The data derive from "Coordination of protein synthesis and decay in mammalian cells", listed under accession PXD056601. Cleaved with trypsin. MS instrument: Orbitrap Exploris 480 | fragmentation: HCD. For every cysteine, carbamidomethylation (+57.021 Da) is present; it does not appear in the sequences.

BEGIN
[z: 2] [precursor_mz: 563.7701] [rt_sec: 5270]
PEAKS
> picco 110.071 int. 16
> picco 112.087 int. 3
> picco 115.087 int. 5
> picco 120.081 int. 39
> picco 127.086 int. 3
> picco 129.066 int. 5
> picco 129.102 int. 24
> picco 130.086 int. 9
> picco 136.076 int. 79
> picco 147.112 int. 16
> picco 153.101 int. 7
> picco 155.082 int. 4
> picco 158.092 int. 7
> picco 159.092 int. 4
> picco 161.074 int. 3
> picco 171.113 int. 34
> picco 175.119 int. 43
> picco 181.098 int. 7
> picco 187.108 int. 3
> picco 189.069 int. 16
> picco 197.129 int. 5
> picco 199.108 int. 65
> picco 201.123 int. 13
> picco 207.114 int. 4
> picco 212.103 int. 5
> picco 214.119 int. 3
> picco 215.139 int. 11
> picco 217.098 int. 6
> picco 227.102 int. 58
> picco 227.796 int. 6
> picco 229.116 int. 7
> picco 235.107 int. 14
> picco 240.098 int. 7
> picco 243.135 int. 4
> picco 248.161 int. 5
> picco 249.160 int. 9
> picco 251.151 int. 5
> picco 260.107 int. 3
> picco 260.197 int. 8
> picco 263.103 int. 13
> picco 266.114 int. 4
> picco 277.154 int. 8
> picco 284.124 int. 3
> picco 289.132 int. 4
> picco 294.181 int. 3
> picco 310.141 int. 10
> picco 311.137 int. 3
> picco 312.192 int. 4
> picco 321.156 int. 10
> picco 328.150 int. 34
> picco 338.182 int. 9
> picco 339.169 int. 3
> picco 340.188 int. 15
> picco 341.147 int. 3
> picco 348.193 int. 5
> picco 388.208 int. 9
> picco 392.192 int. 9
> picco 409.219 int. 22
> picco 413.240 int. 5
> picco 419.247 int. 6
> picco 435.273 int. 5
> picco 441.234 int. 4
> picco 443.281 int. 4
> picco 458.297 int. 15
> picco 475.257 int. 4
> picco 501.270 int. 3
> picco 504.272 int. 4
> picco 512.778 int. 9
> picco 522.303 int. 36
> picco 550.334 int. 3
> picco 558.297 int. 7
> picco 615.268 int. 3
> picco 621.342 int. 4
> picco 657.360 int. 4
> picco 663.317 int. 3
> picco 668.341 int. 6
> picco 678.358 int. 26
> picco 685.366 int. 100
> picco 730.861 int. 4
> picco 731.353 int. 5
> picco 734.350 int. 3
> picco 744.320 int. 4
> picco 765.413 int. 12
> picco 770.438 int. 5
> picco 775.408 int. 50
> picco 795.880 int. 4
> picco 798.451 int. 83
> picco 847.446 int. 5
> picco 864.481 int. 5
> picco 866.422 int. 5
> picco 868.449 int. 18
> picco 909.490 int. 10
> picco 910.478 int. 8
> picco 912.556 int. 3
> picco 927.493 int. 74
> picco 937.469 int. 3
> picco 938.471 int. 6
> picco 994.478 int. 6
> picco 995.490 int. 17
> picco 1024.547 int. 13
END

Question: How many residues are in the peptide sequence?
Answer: It has 9 residues.

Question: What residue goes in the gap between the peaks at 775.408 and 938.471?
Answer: Here the gap is 163.063, a match for tyrosine (Y) with its residue mass of 163.063.

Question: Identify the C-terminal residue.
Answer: Arginine (R)

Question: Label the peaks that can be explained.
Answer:
- 112.087: immonium R-NH3
- 120.081: immonium F
- 136.076: immonium Y
- 158.092: y1-NH3+
- 161.074: a2+
- 175.119: y1+
- 189.069: b2+
- 341.147: internal PNE
- 388.208: y6++
- 435.273: y3+
- 678.358: y5+
- 775.408: y6+
- 938.471: y7+
- 995.490: y8+

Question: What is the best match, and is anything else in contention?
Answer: MGYPNEFLR [very high]
Further peaks fit a co-eluting peptide: TPEIYLAYR [z=2] - b2+ 199.108, b3+ 328.150, y2+ 338.182, y3+ 409.219, b4+ 441.234, y4+ 522.303, y5+ 685.366, y6+ 798.451, y7+ 927.493, y8+ 1024.547